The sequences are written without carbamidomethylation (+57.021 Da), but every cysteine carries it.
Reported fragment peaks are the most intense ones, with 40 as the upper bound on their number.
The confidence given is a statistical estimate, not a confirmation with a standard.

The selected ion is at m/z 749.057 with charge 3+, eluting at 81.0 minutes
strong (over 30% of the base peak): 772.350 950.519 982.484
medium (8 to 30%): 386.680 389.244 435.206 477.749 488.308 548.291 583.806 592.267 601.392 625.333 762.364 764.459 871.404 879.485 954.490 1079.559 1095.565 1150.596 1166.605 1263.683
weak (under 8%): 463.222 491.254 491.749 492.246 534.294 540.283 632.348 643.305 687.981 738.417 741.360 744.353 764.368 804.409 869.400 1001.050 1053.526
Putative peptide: unknown
Measured neutral mass: 2244.149 Da

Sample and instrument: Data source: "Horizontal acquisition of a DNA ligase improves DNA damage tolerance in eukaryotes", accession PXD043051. The sample was prepared from Adineta vaga. Sample details: material: whole animal soluble protein extract. Proteins were digested with trypsin. Run on timsTOF Pro.